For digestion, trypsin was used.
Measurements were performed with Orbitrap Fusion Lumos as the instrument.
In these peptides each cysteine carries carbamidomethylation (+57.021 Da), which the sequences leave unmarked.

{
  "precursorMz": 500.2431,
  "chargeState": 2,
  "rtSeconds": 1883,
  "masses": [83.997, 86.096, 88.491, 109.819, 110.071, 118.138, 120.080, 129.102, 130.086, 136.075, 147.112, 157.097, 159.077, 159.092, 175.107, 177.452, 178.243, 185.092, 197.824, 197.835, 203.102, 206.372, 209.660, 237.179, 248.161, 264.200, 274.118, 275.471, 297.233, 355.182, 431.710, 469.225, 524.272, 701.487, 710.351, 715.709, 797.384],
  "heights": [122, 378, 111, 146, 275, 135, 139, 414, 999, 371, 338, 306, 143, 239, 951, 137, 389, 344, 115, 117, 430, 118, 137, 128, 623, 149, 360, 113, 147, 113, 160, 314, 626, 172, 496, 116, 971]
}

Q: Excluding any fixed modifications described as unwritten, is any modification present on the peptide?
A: Nope.

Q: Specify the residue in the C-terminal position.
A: Lysine (K).

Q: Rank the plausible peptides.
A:
- TTSWFETK 99%

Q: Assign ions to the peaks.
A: [(147.112, "y1"), (248.161, "y2"), (524.272, "y4"), (710.351, "y5"), (797.384, "y6"), (203.102, "b2"), (129.102, "y1-18"), (130.086, "y1-17"), (185.092, "b2-18"), (175.107, "a2"), (274.118, "int(SW)"), (120.080, "imm(F)"), (159.092, "imm(W)")]

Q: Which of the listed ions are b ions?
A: b2.

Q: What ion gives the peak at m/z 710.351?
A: m/z 710.351 is identified as y5, representing the last 5 residues (WFETK), charge 1+.